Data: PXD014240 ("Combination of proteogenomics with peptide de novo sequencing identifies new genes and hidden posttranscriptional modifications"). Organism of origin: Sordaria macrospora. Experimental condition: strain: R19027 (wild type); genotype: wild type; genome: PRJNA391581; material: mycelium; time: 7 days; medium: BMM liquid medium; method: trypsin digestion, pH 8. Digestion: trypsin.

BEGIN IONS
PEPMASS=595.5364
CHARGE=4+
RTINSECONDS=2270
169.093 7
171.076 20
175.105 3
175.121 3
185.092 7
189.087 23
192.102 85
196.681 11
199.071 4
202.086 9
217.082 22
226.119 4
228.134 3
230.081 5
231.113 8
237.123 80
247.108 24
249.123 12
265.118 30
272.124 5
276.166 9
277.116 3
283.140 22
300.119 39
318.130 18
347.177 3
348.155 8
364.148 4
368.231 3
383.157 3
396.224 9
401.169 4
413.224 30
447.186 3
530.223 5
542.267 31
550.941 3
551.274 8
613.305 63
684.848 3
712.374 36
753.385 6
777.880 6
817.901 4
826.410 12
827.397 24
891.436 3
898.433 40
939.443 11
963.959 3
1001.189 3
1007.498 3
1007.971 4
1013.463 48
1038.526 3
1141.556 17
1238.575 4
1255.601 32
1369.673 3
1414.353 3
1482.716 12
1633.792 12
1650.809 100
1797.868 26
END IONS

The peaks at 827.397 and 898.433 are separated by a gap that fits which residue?
The match is alanine (A): gap 71.036, residue mass 71.037.

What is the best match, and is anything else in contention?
{"YTTSEFPANLNKDADVAEHTR": "confident"}

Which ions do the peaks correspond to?
171.076 int. TS-H2O | 175.121 y1 | 189.087 int. TS | 199.071 int. SE-H2O | 217.082 int. SE | 228.134 int. NL | 237.123 a2 | 247.108 b2-H2O | 249.123 int. EF-CO | 265.118 b2 | 276.166 y2 | 277.116 int. EF | 283.140 int. PAN | 300.119 int. TSE-H2O | 318.130 int. TSE | 348.155 b3-H2O | 364.148 int. SEF | 396.224 int. PANL | 401.169 int. DADV | 413.224 y3 | 542.267 y4 | 550.941 y15³⁺ | 613.305 y5 | 684.848 y12²⁺ | 712.374 y6 | 827.397 y7 | 898.433 y8 | 963.959 y17²⁺ | 1007.498 y18²⁺ | 1013.463 y9 | 1141.556 y10 | 1238.575 b11 | 1255.601 y11 | 1482.716 y13 | 1633.792 y15-NH3 | 1650.809 y15 | 1797.868 y16